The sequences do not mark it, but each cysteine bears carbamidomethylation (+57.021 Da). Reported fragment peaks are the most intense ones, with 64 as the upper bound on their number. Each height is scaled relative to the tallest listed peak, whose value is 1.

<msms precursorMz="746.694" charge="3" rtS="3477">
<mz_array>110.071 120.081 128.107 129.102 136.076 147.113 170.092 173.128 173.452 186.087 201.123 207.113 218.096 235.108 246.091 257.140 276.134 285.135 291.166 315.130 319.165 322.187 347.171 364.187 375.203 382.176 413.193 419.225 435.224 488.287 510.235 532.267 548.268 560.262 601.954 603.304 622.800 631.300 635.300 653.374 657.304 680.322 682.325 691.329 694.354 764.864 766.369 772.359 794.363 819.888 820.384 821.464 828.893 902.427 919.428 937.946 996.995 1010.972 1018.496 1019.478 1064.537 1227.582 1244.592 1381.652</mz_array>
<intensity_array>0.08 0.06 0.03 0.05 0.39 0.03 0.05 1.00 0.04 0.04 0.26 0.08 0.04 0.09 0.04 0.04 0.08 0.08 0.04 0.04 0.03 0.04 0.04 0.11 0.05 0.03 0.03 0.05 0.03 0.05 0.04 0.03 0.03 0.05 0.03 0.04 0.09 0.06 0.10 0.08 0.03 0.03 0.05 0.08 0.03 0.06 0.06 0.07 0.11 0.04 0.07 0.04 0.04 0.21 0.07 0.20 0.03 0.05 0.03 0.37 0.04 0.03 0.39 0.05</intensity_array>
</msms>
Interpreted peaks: 147.113 -> y1; 291.166 -> y3; 419.225 -> y4; 548.268 -> y5; 635.300 -> y6; 772.359 -> y7; 919.428 -> y8; 1018.496 -> y9; 1244.592 -> y11; 622.800 -> y11++; 1381.652 -> y12; 691.329 -> y12++; 764.864 -> y13++; 828.893 -> y14++; 902.427 -> y15++; 937.946 -> y16++; 1019.478 -> y17++; 201.123 -> b2; 364.187 -> b3; 435.224 -> b4; 129.102 -> y1-H2O; 682.325 -> y12-H2O++; 819.888 -> y14-H2O++; 820.384 -> y14-NH3++; 1010.972 -> y17-NH3++; 173.128 -> a2; 186.087 -> int. QG; 207.113 -> int. YA-CO; 235.108 -> int. YA; 257.140 -> int. FH-CO; 276.134 -> int. FQ; 285.135 -> int. FH; 315.130 -> int. EQG; 347.171 -> int. AFQ; 382.176 -> int. YAF; 413.193 -> int. QFH; 510.235 -> int. YAFQ; 560.262 -> int. FQFH; 110.071 -> imm H; 120.081 -> imm F; 136.076 -> imm Y
Match: SIYAFQFHPEVFHSEQGSK [very high, 99%]
Modifications: none
Formula: C104H144N26O30
Cleavages seen: 15 of 18
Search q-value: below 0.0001
From protein: GMP synthase [glutamine-hydrolyzing] (guaA, A0AA86AM51)
Protein's organism: Sulfurospirillum multivorans
Order not fixed by the main ion series: S1-I2, P9-E10, G17-S18

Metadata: Species in the dataset: Sulfurospirillum multivorans and Sulfurospirillum cavolei NBRC 109482. Digestion of the proteins employed trypsin. Instrument: Orbitrap Fusion (fragmentation by HCD).